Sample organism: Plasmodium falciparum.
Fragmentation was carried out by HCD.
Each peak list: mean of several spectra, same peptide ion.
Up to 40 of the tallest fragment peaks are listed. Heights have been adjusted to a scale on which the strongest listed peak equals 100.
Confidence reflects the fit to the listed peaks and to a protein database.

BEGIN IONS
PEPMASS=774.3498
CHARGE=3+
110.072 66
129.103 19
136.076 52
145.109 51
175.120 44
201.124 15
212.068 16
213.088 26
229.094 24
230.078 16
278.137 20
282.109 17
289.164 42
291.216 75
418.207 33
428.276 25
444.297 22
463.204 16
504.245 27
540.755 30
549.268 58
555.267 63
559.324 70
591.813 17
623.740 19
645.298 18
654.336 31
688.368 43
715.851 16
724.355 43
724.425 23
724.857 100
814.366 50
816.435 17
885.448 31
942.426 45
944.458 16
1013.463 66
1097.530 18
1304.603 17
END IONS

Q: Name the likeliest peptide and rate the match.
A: [iTRAQ4plex]-VSIDEQS[Phospho]PDIAQC[Carbamidomethyl]VHENR - 0.99

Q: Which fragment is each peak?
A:
110.072  immonium H
145.109  cleaved tag
175.120  y1
201.124  int SI
213.088  int PD
278.137  y4++
289.164  y2
418.207  y3
444.297  b3
463.204  y7-NH3++
555.267  y4
559.324  b4
654.336  y5
688.368  b5
814.366  y6
885.448  b7-H3PO4
942.426  y7
1013.463  y8
1097.530  b9-H3PO4

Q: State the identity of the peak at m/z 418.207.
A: m/z 418.207 is identified as y3, representing the last 3 residues (ENR), charge 1+.

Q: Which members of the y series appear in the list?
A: y1, y2, y3, y4, y5, y6, y7 and y8.

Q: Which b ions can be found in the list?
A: b3, b4 and b5.